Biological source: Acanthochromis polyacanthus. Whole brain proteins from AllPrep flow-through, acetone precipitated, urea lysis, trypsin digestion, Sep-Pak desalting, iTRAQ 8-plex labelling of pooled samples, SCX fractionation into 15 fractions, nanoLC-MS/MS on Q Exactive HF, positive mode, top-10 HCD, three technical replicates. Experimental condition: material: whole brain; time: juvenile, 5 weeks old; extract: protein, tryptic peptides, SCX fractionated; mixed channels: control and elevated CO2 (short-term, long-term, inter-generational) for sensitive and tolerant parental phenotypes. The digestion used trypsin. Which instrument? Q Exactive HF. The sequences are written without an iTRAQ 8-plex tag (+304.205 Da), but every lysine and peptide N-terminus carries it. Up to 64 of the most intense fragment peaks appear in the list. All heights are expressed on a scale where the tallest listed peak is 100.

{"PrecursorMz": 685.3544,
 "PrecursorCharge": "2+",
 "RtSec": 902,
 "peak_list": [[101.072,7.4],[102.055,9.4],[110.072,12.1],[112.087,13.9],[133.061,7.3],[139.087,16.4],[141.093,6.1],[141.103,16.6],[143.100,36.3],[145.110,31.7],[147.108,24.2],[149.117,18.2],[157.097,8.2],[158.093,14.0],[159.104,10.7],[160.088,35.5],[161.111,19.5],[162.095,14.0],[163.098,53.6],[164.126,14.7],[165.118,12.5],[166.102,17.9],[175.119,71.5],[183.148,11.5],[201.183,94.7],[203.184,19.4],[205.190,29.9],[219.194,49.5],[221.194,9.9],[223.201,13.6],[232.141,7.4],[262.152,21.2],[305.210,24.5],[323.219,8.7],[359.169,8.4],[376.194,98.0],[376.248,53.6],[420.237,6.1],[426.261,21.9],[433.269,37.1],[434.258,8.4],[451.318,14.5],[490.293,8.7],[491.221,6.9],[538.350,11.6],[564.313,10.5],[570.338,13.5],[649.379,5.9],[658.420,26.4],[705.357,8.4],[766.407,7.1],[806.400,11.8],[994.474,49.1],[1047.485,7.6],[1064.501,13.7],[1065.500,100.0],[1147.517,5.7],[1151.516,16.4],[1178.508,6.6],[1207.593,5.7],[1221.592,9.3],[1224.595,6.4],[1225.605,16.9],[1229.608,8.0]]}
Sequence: AGMTTLDSNR (0.99)
Elemental formula: C48[13C]7H96N17[15N]O20S | Theoretical neutral mass: 1368.6974 Da | Error: -2.3 ppm | Matched intensity: 30% | Backbone bonds with an ion: 8 of 9 | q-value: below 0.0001 | Source protein: Fascin (A0A3Q1GQQ5) | Position in protein: 400-409 | Protein's organism: Acanthochromis polyacanthus | Measured neutral mass: 1368.694 Da
Assigned peaks: 175.119 = y1+, 376.194 = y3+, 491.221 = y4+, 705.357 = y6+, 806.400 = y7+, 994.474 = y9+, 376.248 = b1+, 433.269 = b2+, 564.313 = b3+, 766.407 = b5+, 158.093 = y1-NH3+, 359.169 = y3-NH3+, 112.087 = imm(R-NH3), 305.210 = intact tag